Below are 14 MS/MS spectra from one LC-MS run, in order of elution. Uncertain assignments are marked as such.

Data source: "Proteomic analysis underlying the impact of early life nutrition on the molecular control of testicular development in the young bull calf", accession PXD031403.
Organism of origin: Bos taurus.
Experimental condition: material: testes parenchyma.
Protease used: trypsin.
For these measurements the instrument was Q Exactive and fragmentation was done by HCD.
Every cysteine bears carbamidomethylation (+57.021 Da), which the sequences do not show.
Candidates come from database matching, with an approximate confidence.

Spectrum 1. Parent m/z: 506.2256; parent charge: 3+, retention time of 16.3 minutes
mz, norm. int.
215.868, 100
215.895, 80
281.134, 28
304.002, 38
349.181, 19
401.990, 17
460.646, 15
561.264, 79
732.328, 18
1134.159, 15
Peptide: QQSPSGEAGNPDSSR [0.60]
Fragment assignments: 561.264 -> y5, 281.134 -> y5^2+, 349.181 -> y3, 732.328 -> y7

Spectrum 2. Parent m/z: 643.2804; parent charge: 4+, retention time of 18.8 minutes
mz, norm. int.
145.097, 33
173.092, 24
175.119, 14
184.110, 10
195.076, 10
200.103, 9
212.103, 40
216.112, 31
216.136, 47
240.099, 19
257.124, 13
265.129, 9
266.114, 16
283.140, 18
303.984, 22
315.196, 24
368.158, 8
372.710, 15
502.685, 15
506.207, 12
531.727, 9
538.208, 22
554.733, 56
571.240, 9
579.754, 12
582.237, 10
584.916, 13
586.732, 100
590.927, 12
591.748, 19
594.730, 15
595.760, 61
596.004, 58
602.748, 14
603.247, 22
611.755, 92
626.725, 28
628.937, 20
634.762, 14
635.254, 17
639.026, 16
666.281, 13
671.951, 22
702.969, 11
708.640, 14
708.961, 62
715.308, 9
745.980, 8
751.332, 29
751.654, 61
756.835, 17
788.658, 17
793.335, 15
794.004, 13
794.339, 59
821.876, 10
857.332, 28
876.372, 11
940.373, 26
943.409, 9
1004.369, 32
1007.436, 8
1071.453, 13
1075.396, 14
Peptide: TAQQQEDQEHEEEEDDQAVRR [0.90]
Fragment assignments: 145.097 -> a2, 173.092 -> b2, 315.196 -> y5^2+, 671.951 -> y16^3+, 628.937 -> y15^3+, 283.140 -> b3-18, 756.835 -> y12^2+, 639.026 -> parent-17^4+, 372.710 -> y6^2+, 175.119 -> y1, 1071.453 -> y17^2+

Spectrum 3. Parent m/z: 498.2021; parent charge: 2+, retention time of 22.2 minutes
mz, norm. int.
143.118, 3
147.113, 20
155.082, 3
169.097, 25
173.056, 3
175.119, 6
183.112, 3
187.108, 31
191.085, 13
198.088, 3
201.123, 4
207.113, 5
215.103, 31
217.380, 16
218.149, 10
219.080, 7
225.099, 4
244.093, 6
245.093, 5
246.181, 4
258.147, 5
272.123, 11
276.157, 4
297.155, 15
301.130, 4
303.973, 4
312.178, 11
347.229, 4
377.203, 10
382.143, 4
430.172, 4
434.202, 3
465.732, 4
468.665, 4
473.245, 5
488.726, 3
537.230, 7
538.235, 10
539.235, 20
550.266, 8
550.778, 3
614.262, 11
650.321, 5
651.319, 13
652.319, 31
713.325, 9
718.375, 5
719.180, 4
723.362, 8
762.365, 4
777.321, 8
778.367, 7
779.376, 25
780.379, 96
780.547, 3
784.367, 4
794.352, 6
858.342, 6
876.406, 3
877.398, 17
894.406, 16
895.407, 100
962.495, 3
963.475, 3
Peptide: M(ox)AYYEM(ox)R [0.90]
Fragment assignments: 191.085 -> a2, 614.262 -> y4, 713.325 -> y5-64, 550.266 -> y4-64, 777.321 -> y5, 219.080 -> b2, 175.119 -> y1, 784.367 -> y6-64, 382.143 -> b3, 155.082 -> b2-64
Looks chimeric with: VDGALCTEK/2 at m/z 496.74, with 147.113 -> y1, 215.103 -> b2, 272.123 -> b3, 276.157 -> y2, 377.203 -> y3, 537.230 -> y4, 650.321 -> y5

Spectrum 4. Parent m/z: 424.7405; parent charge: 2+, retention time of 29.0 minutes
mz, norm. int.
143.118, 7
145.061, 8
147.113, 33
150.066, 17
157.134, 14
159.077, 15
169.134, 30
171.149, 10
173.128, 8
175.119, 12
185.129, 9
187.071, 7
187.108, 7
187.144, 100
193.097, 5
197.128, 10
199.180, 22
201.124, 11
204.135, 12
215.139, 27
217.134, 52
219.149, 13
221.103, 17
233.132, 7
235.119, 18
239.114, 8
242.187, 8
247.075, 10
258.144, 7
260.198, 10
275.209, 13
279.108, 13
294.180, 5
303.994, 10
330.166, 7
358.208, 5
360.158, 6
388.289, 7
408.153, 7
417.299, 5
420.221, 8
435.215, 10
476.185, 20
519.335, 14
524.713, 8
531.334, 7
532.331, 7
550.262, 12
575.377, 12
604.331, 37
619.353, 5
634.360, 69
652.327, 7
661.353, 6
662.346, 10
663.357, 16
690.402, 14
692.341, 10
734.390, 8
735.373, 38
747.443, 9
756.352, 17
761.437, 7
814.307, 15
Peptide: SVAETITK [0.90]
Fragment assignments: 147.113 -> y1, 258.144 -> b3, 761.437 -> y7, 187.108 -> b2

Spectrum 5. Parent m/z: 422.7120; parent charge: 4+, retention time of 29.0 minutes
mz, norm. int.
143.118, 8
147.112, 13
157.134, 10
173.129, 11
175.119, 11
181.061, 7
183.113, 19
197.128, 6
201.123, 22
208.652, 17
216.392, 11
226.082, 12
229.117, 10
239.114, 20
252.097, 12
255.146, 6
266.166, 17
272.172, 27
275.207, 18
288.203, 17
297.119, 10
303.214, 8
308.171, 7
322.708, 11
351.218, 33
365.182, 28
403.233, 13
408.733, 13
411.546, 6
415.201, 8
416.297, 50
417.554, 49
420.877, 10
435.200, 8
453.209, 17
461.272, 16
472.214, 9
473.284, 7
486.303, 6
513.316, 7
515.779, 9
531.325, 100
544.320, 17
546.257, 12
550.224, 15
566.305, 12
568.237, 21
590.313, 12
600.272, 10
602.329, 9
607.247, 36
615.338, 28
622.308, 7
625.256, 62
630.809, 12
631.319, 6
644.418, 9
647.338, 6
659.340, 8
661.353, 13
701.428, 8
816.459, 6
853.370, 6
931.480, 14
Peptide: ENAIDRAEQAEADKK [0.45]; else ENALDRAEQAEADKK [0.45]
Leucine and isoleucine cannot be told apart here.
Fragment assignments for the first candidate: 275.207 -> y2, 461.272 -> y4, 147.112 -> y1, 661.353 -> y6, 630.809 -> y11^2+, 590.313 -> y5, 226.082 -> b2-18, 420.877 -> y11^3+, 297.119 -> b3-18

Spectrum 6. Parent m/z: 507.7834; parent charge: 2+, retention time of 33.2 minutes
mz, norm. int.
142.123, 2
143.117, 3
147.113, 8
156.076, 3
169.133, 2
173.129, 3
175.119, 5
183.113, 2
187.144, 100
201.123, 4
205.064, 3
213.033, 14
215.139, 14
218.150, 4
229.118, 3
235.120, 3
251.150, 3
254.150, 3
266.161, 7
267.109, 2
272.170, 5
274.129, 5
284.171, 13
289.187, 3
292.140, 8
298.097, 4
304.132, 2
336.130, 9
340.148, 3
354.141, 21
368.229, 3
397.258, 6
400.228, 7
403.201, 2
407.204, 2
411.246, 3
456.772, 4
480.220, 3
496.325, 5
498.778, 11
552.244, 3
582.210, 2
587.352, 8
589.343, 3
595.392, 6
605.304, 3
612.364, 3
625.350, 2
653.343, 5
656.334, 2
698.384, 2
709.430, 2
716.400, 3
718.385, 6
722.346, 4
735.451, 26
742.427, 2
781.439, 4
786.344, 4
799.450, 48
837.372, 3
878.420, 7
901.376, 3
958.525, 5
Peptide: QGLEGQLAAK [0.90]
Fragment assignments: 498.778 -> parent-18^2+, 147.113 -> y1, 587.352 -> y6, 201.123 -> y2-17, 218.150 -> y2, 716.400 -> y7, 289.187 -> y3, 698.384 -> y7-18

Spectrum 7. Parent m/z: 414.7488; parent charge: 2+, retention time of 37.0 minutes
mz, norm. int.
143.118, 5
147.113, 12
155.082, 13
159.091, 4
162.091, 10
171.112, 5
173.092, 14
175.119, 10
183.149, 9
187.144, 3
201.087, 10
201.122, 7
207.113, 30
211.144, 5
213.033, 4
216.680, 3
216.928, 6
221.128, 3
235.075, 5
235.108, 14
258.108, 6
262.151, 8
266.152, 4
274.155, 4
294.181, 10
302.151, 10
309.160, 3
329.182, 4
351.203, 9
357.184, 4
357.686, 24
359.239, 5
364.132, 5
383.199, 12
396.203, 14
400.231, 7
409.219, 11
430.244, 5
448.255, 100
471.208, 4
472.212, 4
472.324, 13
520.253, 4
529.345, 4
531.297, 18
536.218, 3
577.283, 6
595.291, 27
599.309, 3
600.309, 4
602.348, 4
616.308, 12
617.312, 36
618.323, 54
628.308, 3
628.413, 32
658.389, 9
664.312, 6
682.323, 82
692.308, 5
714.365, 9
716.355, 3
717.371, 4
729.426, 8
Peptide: AEGVILAR [0.90]
Fragment assignments: 628.413 -> y6, 173.092 -> a2, 472.324 -> y4, 201.087 -> b2, 175.119 -> y1, 258.108 -> b3, 359.239 -> y3
Looks chimeric with: FSM(ox)PGFK/2 at m/z 415.20, with 147.113 -> y1, 235.108 -> b2, 294.181 -> y2, 351.203 -> y3, 448.255 -> y4, 536.218 -> b5, 595.291 -> y5, 682.323 -> y6

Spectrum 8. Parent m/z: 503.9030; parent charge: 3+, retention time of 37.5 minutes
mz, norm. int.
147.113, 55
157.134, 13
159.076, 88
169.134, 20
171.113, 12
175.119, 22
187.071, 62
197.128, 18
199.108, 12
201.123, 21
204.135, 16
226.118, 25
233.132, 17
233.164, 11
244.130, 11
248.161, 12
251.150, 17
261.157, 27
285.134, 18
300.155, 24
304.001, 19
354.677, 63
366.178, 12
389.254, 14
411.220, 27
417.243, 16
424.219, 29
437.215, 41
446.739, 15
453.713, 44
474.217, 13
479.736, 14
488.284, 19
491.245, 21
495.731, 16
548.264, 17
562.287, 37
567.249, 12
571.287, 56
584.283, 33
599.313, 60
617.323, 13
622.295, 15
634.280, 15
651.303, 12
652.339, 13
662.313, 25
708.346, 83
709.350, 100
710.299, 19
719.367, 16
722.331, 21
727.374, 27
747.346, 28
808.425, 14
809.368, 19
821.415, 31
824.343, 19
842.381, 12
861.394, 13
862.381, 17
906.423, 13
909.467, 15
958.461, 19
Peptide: DADLHHVACNMVK [0.99]
Fragment assignments: 159.076 -> a2, 187.071 -> b2, 147.113 -> y1, 821.415 -> y7, 662.313 -> y11^2+, 722.331 -> y6, 958.461 -> y8, 548.264 -> y9^2+, 634.280 -> y5-17, 479.736 -> y8^2+, 567.249 -> b10^2+, 651.303 -> y5, 366.178 -> internal-DLH
Looks chimeric with: DAIHFYNK/2 at m/z 504.25, with 261.157 -> y2, 300.155 -> b3, 424.219 -> y3, 437.215 -> b4, 571.287 -> y4, 584.283 -> b5, 708.346 -> y5, 747.346 -> b6, 861.394 -> b7

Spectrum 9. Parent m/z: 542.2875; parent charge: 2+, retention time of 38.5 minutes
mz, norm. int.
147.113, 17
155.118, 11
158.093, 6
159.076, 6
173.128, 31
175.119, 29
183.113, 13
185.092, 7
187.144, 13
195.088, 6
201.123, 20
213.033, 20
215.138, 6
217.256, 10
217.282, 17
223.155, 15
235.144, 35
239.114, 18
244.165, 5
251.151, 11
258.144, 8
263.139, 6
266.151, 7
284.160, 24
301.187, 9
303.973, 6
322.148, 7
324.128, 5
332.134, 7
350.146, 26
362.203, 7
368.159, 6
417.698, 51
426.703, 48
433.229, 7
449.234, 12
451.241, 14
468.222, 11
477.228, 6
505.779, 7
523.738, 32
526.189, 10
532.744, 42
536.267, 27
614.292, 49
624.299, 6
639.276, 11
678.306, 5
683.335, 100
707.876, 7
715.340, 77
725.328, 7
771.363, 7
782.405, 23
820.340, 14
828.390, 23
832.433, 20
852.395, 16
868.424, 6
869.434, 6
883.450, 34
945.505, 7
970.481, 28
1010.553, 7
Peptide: LSTVFSSSQK [0.99]
Fragment assignments: 683.335 -> y6, 883.450 -> y8, 173.128 -> a2, 970.481 -> y9, 536.267 -> y5, 284.160 -> b3-18, 782.405 -> y7, 201.123 -> b2, 147.113 -> y1, 183.113 -> b2-18, 449.234 -> y4, 258.144 -> y2-17, 433.229 -> y8-18^2+, 362.203 -> y3, 477.228 -> y9-17^2+

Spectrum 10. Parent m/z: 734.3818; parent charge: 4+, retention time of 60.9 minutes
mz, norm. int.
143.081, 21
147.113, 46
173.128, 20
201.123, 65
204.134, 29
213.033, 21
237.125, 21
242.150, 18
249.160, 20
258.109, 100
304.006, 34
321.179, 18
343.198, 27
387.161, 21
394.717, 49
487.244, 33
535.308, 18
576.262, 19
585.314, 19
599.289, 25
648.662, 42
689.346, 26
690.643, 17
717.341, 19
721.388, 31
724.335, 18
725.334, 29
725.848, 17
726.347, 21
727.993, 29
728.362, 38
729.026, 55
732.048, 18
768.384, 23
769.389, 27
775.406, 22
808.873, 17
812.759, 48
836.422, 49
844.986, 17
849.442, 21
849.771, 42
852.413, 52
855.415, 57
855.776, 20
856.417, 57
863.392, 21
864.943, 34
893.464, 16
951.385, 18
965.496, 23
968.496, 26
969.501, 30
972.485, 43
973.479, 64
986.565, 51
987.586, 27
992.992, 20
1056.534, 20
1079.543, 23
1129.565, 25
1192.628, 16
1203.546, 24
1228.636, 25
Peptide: AADLQLEM(ox)TQEPHKKPDPSQPLLFGK [0.90]
Fragment assignments: 258.109 -> b3, 986.565 -> y9, 812.759 -> y21^3+, 147.113 -> y1, 204.134 -> y2, 143.081 -> b2, 732.048 -> y19^3+, 844.986 -> y15^2+
Looks chimeric with: SGISQGHTVYVVHDGFEGLAK/3 at m/z 734.37, with 721.388 -> y7, 973.479 -> y9, 1129.565 -> b11, 1228.636 -> b12

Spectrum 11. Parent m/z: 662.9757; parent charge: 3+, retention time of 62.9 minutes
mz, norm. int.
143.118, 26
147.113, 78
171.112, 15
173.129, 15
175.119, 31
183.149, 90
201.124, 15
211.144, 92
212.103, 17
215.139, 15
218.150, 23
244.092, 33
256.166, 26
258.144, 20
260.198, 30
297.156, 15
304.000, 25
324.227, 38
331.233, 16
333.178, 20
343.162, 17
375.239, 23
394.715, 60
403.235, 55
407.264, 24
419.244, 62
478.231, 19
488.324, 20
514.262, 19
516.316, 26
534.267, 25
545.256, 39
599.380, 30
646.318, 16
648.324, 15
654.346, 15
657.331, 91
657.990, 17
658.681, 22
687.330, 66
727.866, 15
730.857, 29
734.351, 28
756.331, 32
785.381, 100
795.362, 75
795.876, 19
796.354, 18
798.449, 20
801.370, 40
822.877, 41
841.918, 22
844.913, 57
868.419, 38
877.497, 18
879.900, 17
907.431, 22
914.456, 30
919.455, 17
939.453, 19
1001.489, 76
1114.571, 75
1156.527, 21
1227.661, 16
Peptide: ENVPPGPEVCISYPDGEK [0.90]
Fragment assignments: 147.113 -> y1, 795.362 -> y7, 822.877 -> y15^2+, 545.256 -> y5, 244.092 -> b2, 333.178 -> y3, 258.144 -> y2-18, 343.162 -> b3, 919.455 -> b9

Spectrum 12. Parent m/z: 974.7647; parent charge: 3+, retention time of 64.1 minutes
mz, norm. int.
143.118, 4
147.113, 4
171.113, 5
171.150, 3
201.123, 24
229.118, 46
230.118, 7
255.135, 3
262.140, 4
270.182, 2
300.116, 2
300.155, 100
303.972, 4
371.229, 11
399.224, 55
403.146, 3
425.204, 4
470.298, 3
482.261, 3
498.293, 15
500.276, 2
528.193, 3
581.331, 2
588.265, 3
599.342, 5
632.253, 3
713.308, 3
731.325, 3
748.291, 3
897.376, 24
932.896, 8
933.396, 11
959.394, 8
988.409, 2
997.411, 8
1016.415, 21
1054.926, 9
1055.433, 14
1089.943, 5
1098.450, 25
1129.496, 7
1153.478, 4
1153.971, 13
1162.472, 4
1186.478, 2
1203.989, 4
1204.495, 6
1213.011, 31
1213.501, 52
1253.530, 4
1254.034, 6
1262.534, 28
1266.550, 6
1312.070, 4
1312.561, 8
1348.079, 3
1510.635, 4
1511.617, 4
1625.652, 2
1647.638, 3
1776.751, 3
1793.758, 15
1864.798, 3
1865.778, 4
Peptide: DLAVVTQSDEAPADEDHLGPNCYYDK [0.99]
Fragment assignments: 300.155 -> b3, 399.224 -> b4, 229.118 -> b2, 1213.011 -> y21^2+, 1262.534 -> y22^2+, 1098.450 -> y19^2+, 201.123 -> a2, 897.376 -> y15^2+, 1016.415 -> y8, 498.293 -> b5, 1055.433 -> y18^2+ isotope, 1153.971 -> y20-17^2+, 933.396 -> y16^2+ isotope, 371.229 -> a4, 1054.926 -> y18^2+, 1312.561 -> y23^2+ isotope, 932.896 -> y16^2+, 959.394 -> y7, 997.411 -> y17^2+, 1129.496 -> y9, 1204.495 -> y21-17^2+, 1254.034 -> y22-17^2+, 1266.550 -> y10, 171.113 -> internal-AV, 599.342 -> b6, 1089.943 -> y19-17^2+, 1312.070 -> y23^2+, 1162.472 -> y20^2+, 1510.635 -> y12, 147.113 -> y1, 425.204 -> y3, 262.140 -> y2, 1203.989 -> y21-18^2+, 143.118 -> internal-AV-28, 1153.478 -> y20-18^2+, 1253.530 -> y22-18^2+, 470.298 -> a5, 528.193 -> internal-PADED, 1776.751 -> b17-17, 403.146 -> internal-SDEA, 588.265 -> y4, 748.291 -> y5, 1864.798 -> y16, 988.409 -> y17-18^2+, 581.331 -> b6-18, 270.182 -> internal-AVV, 1625.652 -> y13

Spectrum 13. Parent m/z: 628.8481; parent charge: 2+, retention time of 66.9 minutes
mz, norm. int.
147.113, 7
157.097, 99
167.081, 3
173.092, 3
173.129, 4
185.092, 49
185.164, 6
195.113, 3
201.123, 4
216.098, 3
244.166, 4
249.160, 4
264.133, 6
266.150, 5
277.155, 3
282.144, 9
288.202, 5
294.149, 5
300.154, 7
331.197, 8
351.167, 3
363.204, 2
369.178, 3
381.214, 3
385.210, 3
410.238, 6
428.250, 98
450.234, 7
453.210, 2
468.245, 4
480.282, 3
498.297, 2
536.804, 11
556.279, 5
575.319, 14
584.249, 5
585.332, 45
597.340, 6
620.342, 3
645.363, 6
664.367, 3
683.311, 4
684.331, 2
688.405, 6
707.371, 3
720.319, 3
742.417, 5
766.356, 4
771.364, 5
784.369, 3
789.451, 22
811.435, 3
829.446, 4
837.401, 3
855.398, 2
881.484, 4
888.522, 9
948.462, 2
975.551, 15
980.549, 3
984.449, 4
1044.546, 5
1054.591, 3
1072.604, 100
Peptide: SPPSVTLFPPSK [0.99]
Fragment assignments: 1072.604 -> y10, 157.097 -> a2, 428.250 -> y4, 185.092 -> b2, 585.332 -> y11^2+, 789.451 -> y7, 975.551 -> y9, 575.319 -> y5, 536.804 -> y10^2+, 888.522 -> y8, 282.144 -> b3, 331.197 -> y3, 147.113 -> y1, 450.234 -> b5-18, 410.238 -> y4-18, 264.133 -> b3-18, 688.405 -> y6, 645.363 -> internal-PSVTLF, 201.123 -> internal-VT, 173.129 -> internal-VT-28, 829.446 -> b8, 468.245 -> b5, 369.178 -> b4, 351.167 -> b4-18, 811.435 -> b8-18, 1054.591 -> y10-18, 167.081 -> b2-18, 381.214 -> internal-PPSV, 195.113 -> internal-PP, 664.367 -> b7-18, 385.210 -> internal-PSVT
Looks chimeric with: DLSHMVTAEESQYVM(ox)K/3 at m/z 628.62, with 294.149 -> y2, 453.210 -> b4, 556.279 -> y4, 584.249 -> b5, 784.369 -> b7, 855.398 -> b8, 984.449 -> b9

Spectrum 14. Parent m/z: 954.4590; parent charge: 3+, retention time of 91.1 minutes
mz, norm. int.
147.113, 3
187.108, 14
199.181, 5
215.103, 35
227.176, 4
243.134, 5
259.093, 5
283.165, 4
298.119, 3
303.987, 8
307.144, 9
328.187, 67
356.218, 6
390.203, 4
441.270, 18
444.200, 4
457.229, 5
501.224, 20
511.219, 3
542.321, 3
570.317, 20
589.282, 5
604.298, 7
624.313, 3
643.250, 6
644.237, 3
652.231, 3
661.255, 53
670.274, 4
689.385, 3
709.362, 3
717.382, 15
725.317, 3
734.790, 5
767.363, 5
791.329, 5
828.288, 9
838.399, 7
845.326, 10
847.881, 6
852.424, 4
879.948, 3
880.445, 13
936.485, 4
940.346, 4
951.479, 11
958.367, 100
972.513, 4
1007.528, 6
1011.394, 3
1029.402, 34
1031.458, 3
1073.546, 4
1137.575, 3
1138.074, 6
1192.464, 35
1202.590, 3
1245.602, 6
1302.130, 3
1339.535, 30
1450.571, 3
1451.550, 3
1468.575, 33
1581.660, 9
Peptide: EELSEEMAALQQERDEGLLLAETEK [0.85]
Fragment assignments: 1138.074 -> y20^2+ isotope, 1245.602 -> y22^2+, 1007.528 -> y18^2+, 259.093 -> b2, 936.485 -> y16^2+, 1302.130 -> y23^2+, 147.113 -> y1, 1137.575 -> y20^2+, 879.948 -> y15^2+